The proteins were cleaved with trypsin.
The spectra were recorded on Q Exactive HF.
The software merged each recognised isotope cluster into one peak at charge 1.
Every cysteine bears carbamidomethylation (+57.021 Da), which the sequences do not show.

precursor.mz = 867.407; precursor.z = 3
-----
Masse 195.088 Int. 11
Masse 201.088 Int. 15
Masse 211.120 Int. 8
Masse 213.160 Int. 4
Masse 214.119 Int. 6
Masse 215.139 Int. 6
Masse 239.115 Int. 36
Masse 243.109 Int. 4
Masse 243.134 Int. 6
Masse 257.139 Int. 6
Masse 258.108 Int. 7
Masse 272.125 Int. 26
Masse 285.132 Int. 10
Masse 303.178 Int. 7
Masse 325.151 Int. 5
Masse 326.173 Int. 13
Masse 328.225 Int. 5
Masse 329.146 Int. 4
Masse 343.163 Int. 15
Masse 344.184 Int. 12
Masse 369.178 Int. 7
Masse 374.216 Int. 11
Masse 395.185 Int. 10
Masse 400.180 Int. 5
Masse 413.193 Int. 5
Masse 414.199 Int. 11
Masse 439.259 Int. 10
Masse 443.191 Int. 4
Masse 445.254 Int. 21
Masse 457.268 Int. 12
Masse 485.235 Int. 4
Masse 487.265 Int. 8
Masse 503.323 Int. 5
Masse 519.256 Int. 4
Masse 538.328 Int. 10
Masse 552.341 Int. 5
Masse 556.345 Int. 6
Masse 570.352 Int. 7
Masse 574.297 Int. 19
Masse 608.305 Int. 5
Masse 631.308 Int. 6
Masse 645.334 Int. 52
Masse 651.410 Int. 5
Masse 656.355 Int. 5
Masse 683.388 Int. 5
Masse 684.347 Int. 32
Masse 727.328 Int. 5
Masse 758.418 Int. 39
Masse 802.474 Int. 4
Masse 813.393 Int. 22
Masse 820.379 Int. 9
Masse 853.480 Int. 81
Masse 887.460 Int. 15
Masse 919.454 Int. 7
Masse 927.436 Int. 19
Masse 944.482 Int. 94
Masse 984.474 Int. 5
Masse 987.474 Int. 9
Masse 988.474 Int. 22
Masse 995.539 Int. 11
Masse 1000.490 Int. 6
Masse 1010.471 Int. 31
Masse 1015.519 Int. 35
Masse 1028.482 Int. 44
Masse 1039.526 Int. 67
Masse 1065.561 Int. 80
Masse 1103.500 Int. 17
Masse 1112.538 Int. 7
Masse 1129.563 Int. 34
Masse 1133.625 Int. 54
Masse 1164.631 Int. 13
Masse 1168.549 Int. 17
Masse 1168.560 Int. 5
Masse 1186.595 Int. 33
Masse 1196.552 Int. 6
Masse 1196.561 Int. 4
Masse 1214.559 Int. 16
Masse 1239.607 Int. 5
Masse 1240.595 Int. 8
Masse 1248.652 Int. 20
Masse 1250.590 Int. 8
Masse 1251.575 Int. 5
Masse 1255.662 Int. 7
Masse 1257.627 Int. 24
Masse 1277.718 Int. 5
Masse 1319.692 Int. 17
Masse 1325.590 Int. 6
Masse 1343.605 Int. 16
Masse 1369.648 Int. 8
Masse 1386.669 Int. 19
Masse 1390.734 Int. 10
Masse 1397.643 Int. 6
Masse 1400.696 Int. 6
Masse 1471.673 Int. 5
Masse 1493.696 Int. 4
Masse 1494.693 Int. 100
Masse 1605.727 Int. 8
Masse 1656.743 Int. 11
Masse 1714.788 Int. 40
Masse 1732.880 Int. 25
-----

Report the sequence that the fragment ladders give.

A precursor at m/z 867.407 with charge 3+ means a neutral mass of 2599.199 Da.

y series, read from the C-terminus, beginning at water plus a proton (19.018):
y2 303.178: +284.160 = possibly Q + R (order not shown)
y3 374.216: +71.038 = A
y4 445.254: +71.038 = A
y5 574.297: +129.043 = E
y6 645.334: +71.037 = A
y7 758.418: +113.084 = L/I
y8 887.460: +129.042 = E
y9 944.482: +57.022 = G
y10 1015.519: +71.037 = A
y11 1129.563: +114.044 = N
y12 1257.627: +128.064 = Q
y13 1386.669: +129.042 = E
From: last y ion; to: whole peptide (MH+); difference: 1213.54 = residues not identified by this step

b series, N-terminal end first, starting from the mass of a proton (1.007):
b2 285.132: +284.125 = possibly F + H (order not shown)
b3 413.193: +128.061 = Q
b 684.347: +271.154 = residues not identified by this step
b 813.393: +129.046 = E
b 927.436: +114.043 = N
b 1028.482: +101.046 = T
b 1214.559: +186.077 = W
b 1343.605: +129.046 = E
b 1471.673: +128.068 = Q
b 1656.743: +185.070 = possibly A + N, or G + Q (order not shown)

Putting the steps together: [284.125 Da]Q[271.154 Da]ENTWEQNAGELAEAA[284.160 Da]. This is not a full sequence. Read L as L or I.

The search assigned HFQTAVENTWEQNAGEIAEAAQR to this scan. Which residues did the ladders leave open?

284.125 Da is HF, whose residues add up to 284.127.
271.154 Da is TAV, whose residues add up to 271.153.
284.160 Da is QR, whose residues add up to 284.160.
Whole peptide: calculated 2599.205 Da, measured 2599.199.

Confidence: 99%
Marked peaks: y9 = 944.482, y6 = 645.334, b9 = 1028.482, y7 = 758.418, y10 = 1015.519, y11 = 1129.563, b6 = 684.347, b9-H2O = 1010.471, internal-AEA = 272.125, y12 = 1257.627, b7 = 813.393, y4 = 445.254, b8 = 927.436, y13 = 1386.669, y5 = 574.297, b10 = 1214.559, b11 = 1343.605, internal-VEN = 343.163, y8 = 887.460, b14 = 1656.743, y3 = 374.216, internal-AVEN = 414.199, b3-H2O = 395.185, b2 = 285.132, y13-NH3 = 1369.648, y12-NH3 = 1240.595, internal-AGE = 258.108, y2 = 303.178, y11-NH3 = 1112.538, b10-H2O = 1196.552, a9 = 1000.490, b11-H2O = 1325.590, a2 = 257.139, b3 = 413.193, a6 = 656.355, b12-H2O++ = 727.328, b12 = 1471.673, y12-H2O = 1239.607, internal-VEN-H2O = 325.151, internal-NAG = 243.109, internal-EQNA = 443.191